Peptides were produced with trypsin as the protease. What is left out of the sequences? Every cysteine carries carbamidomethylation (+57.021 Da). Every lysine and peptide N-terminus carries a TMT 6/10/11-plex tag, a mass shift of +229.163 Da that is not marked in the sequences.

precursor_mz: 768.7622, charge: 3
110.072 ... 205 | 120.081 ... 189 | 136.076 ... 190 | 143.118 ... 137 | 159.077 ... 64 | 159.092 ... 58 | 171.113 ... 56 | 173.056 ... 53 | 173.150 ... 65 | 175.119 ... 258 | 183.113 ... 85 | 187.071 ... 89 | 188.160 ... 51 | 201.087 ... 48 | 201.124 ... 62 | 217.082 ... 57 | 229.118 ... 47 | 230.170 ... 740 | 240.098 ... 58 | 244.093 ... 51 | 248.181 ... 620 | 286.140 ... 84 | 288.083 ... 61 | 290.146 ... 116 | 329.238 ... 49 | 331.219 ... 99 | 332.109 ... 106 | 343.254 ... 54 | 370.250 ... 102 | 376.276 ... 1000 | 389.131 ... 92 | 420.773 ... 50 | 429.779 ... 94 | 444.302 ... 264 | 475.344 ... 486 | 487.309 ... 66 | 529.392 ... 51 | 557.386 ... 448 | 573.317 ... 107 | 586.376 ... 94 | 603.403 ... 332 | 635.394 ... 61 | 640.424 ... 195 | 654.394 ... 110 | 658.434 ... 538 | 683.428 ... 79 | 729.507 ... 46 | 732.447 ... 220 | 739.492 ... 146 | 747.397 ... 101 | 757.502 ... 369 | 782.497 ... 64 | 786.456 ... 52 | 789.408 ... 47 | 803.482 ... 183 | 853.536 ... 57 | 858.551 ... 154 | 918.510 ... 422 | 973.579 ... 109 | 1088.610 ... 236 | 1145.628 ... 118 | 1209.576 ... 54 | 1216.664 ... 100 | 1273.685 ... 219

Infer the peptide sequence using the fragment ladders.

The precursor m/z of 768.7622 at charge 3+ translates to a neutral mass of 2303.265 Da.

y ladder, starting at 19.018 for water plus a proton, read from the C-terminus:
y1 376.276: +357.258 = K(+229.16)
y2 475.344: +99.068 = V
y3 603.403: +128.059 = Q
y4 732.447: +129.044 = E
y5 803.482: +71.035 = A
y6 918.510: +115.028 = D
Difference between MH+ and the last y ion: 1385.76 = residues left unassigned

The b ladder begins at 1.007 (a proton) and is read from the N-terminus:
b1 331.219: +330.212 = T with the terminal +229.16
b2 444.302: +113.083 = L/I
b3 557.386: +113.084 = L/I
b4 658.434: +101.048 = T
b5 757.502: +99.068 = V
b6 858.551: +101.049 = T
b7 973.579: +115.028 = D
b8 1088.610: +115.031 = D
b9 1145.628: +57.018 = G
b10 1216.664: +71.036 = A
b11 1273.685: +57.021 = G

Across the two ladders, b 1273.685 to the complement of y 918.510: 113.08 = L/I

The peptide matched here is TLITVTDDGAGIDAEQVK; its mass is calculated as 2303.263 Da. The ladders do not distinguish L from I.

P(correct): 99%
Explained peaks: [(143.118, "int GI-CO"), (159.077, "int DA-CO"), (171.113, "int GI"), (173.056, "int DG"), (183.113, "int TV-H2O"), (187.071, "int DA"), (201.087, "int AE"), (201.124, "int TV"), (217.082, "int TD"), (229.118, "int ID"), (230.170, "tag ion"), (244.093, "int DGA"), (286.140, "int GID"), (288.083, "int DDG"), (331.219, "b(1)"), (332.109, "int TDD"), (376.276, "y(1)"), (389.131, "int TDDG"), (444.302, "b(2)"), (475.344, "y(2)"), (529.392, "a(3)"), (557.386, "b(3)"), (586.376, "y(3)-NH3"), (603.403, "y(3)"), (640.424, "b(4)-H2O"), (658.434, "b(4)"), (729.507, "a(5)"), (732.447, "y(4)"), (739.492, "b(5)-H2O"), (757.502, "b(5)"), (786.456, "y(5)-NH3"), (803.482, "y(5)"), (858.551, "b(6)"), (918.510, "y(6)"), (973.579, "b(7)"), (1088.610, "b(8)"), (1145.628, "b(9)"), (1216.664, "b(10)"), (1273.685, "b(11)")]